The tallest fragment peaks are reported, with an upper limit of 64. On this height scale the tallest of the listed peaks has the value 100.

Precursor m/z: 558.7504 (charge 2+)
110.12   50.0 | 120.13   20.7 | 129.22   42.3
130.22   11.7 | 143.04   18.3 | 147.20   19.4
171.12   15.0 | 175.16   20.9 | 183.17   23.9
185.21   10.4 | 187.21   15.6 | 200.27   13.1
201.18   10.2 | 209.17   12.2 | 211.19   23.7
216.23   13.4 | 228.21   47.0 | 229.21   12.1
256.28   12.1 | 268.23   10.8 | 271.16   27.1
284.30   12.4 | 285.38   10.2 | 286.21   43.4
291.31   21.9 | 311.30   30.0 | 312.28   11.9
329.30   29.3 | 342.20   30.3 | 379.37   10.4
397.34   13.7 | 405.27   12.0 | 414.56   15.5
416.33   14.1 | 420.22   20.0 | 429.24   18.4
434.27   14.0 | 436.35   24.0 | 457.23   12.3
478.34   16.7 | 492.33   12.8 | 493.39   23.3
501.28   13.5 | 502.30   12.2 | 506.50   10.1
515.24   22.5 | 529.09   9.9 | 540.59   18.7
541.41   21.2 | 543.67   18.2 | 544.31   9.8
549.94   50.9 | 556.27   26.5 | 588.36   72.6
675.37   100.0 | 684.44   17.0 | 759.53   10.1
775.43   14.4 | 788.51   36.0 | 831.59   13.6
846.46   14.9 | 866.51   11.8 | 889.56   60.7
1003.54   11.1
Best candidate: [Delta:H(2)C(2)]-SGDFKVDAHD
P(correct): 75%
Next best: anything else (25%)
Peak labels: {"271.16": "y_2", "342.20": "y_3", "457.23": "y_4", "556.27": "y_5", "684.44": "y_6", "831.59": "y_7", "1003.54": "y_9", "171.12": "b_2", "286.21": "b_3", "775.43": "b_7", "846.46": "b_8", "268.23": "b_3-18", "544.31": "b_5-17", "143.04": "a_2", "405.27": "a_4", "549.94": "parent-18^2", "110.12": "immonium H", "120.13": "immonium F"}

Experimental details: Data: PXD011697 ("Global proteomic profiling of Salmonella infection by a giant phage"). Recorded for this sample: organism: Salmonella enterica serovar Typhimurium; material: cells; medium: M9CA medium with glucose. Protease for the digest: trypsin. The experiment used Orbitrap Fusion Lumos as its mass spectrometer. Expect fragment mass errors of up to 0.5 m/z.